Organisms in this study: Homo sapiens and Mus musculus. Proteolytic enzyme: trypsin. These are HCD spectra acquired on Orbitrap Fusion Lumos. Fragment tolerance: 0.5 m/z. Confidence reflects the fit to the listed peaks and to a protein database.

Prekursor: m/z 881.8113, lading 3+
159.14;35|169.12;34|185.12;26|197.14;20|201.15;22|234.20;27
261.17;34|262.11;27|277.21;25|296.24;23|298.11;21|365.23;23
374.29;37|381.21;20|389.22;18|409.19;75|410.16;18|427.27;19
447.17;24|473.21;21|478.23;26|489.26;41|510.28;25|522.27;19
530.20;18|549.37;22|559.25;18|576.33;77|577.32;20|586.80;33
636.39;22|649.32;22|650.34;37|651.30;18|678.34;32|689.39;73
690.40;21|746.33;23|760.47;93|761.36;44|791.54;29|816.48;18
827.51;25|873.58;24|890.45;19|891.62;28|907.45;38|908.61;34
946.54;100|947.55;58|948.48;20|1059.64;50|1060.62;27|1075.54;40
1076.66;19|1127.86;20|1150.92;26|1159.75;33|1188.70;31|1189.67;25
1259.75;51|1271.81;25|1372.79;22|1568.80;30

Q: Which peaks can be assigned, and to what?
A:
y2 +NK: 261.17
y3 +L: 374.29
y4 +D: 489.26
y5 +S: 576.33
y6 +L: 689.39
y7 +A: 760.47
y8 +W: 946.54
y9 +I: 1059.64
y10 +E: 1188.70
y11 +A: 1259.75
y12 +L: 1372.79
y14 +PV: 1568.80
b3 +NFF: 409.19
b4 +L: 522.27
b5 +Q: 650.34
b8 +SGL: 907.45
b10 +PA: 1075.54
b11²⁺ +P: 586.80
b12 +V: 1271.81
b12²⁺: 636.39
y5-NH3: 559.25
b8-NH3: 890.45
a2: 234.20
a3: 381.21
imm W: 159.14
b3+i: 410.16
y5+i: 577.32
b5+i: 651.30
y6+i: 690.40
y7+i: 761.36
y8+i: 947.55
y9+i: 1060.62
b10+i: 1076.66
y10+i: 1189.67

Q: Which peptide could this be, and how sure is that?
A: NFFLQSGLPAPVLAEIWALSDLNK (prob. 99%)

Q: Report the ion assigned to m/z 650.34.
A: m/z 650.34 is b5: the first 5 residues (NFFLQ), charge 1+.

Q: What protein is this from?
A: Intersectin-2 (ITSN2, Q9NZM3, Homo sapiens), residues 47 to 70.

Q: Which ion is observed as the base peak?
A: m/z 946.54: y8, the last 8 residues (WALSDLNK), charge 1+.